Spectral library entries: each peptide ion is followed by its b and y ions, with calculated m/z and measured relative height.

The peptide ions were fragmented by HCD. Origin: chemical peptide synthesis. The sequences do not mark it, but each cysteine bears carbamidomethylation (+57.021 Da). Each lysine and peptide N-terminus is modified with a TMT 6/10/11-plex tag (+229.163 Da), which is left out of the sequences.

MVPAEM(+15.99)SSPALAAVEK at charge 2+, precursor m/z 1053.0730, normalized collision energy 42
    361.211:100 (b1)
    376.276:24 (y1)
    460.279:51 (b2)
    505.318:15 (y2)
    557.332:2 (b3)
    604.387:10 (y3)
    628.369:6 (b4)
    675.424:12 (y4)
    746.461:9 (y5)
    757.412:7 (b5)
    859.545:4 (y6)
    930.582:1 (y7)
    1027.635:8 (y8)
    1114.667:2 (y9)
    1201.699:2 (y10)

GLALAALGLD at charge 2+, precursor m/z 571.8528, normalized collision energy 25
    134.045:3 (y1)
    247.129:23 (y2)
    304.150:14 (y3)
    417.234:14 (y4)
    471.313:3 (b3)
    488.271:3 (y5)
    584.397:8 (b4)
    655.434:31 (b5)
    726.471:84 (b6)
    839.555:37 (b7)
    896.577:100 (b8)

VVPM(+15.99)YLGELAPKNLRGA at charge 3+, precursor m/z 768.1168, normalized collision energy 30
    303.178:3 (y3)
    329.239:60 (b1)
    416.262:4 (y4)
    428.307:100 (b2)
    492.811:33 (y7(2+))
    525.360:1 (b3)
    528.330:18 (y8(2+))
    530.305:3 (y5)
    584.872:43 (y9(2+))
    649.393:4 (y10(2+))
    672.395:14 (b4)
    677.904:10 (y11(2+))
    734.446:8 (y12(2+))
    815.978:5 (y13(2+))
    835.459:11 (b5)
    938.022:31 (y15(2+))
    948.543:3 (b6)
    984.615:21 (y7)
    987.556:13 (y16(2+))
    1055.652:9 (y8)
    1134.607:6 (b8)
    1168.736:4 (y9)
    1247.691:1 (b9)
    1318.728:1 (b10)
    1354.800:5 (y11)

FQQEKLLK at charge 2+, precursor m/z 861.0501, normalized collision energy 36
    376.276:100 (y1)
    377.239:45 (b1)
    480.355:24 (y4(2+))
    489.360:42 (y2)
    505.297:37 (b2)
    544.876:6 (y5(2+))
    560.332:16 (b5(2+))
    602.444:29 (y3)
    608.905:9 (y6(2+))
    616.874:31 (b6(2+))
    633.356:28 (b3)
    672.934:24 (y7(2+))
    673.416:32 (b7(2+))
    762.398:36 (b4)
    959.702:39 (y4)
    1088.744:27 (y5)
    1119.656:54 (b5)
    1216.803:26 (y6)
    1232.740:49 (b6)
    1344.861:33 (y7)
    1345.824:55 (b7)

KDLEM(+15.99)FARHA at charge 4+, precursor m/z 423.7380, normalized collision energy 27
    227.114:5 (y2)
    227.630:2 (y4(2+))
    294.218:2 (b1(2+))
    301.164:5 (y5(2+))
    351.731:35 (b2(2+))
    374.682:10 (y6(2+))
    383.215:15 (y3)
    408.273:25 (b3(2+))
    454.252:37 (y4)
    472.794:100 (b4(2+))
    489.279:19 (b8(3+))
    495.745:2 (y8(2+))
    534.966:19 (b9(3+))
    546.312:23 (b5(2+))
    601.320:27 (y5)
    619.846:4 (b6(2+))
    655.365:1 (b7(2+))
    733.416:2 (b8(2+))
    748.356:3 (y6)

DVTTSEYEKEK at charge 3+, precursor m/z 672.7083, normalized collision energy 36
    345.197:80 (b1)
    376.276:100 (y1)
    431.792:56 (y3(2+))
    444.266:38 (b2)
    496.313:23 (y4(2+))
    505.318:54 (y2)
    545.313:22 (b3)
    577.845:89 (y5(2+))
    642.366:12 (y6(2+))
    646.361:22 (b4)
    685.882:36 (y7(2+))
    733.393:14 (b5)
    736.406:40 (y8(2+))
    756.403:25 (b9(2+))
    786.930:57 (y9(2+))
    820.925:38 (b10(2+))
    836.464:62 (y10(2+))
    862.436:31 (b6)
    1154.542:9 (b8)